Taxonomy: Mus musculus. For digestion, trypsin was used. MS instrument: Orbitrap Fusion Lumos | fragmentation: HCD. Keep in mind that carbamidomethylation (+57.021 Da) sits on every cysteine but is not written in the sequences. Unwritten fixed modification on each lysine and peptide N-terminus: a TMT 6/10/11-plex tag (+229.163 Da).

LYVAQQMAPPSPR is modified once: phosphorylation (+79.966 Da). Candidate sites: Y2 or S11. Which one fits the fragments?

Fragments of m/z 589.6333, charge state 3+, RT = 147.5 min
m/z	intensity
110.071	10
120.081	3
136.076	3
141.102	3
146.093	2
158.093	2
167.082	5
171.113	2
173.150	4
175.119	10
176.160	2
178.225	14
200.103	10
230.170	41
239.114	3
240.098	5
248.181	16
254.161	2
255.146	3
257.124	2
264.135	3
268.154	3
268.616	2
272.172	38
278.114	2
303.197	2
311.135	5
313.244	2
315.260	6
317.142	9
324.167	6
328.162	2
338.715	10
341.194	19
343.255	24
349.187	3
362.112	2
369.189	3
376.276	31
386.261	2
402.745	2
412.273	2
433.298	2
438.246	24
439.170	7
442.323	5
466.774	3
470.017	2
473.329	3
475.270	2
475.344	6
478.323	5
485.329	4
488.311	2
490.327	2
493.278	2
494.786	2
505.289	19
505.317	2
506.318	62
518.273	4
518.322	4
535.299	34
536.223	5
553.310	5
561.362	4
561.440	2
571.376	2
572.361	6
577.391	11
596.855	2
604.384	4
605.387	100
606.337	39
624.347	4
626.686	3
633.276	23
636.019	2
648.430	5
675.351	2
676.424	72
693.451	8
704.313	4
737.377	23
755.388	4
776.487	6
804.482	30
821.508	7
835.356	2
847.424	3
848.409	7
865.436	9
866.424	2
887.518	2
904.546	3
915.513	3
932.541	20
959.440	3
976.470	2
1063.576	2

The position is S11, as in LYVAQQMAPPS[Phospho]PR. Take b2 at 506.318, b3 at 605.387 and b4 at 676.424: this evidence fits S11 and not Y2.

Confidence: firm
Ion assignments:
605.387 b3
676.424 b4
506.318 b2
230.170 whole tag
606.337 y6-98
272.172 y2
535.299 y5-98
804.482 b5
438.246 y4-98
343.255 b1
737.377 y7-98
633.276 y5
932.541 b6
341.194 y3-98
577.391 a3
200.103 int. AQ
175.119 y1
317.142 y5(2+)
865.436 y8-98
439.170 y3
315.260 a1
776.487 a5
648.430 a4
478.323 a2
536.223 y4
704.313 y6
268.154 y5-98(2+)
136.076 immonium Y
904.546 a6
255.146 y2-17
369.189 y7-98(2+)
915.513 b6-17
362.112 int. PPS[Phospho]
488.311 b2-18
254.161 y2-18
328.162 int. AQQ
257.124 int. QQ
1063.576 b7
158.093 y1-17
835.356 y7
171.113 int. VA
268.616 y4(2+)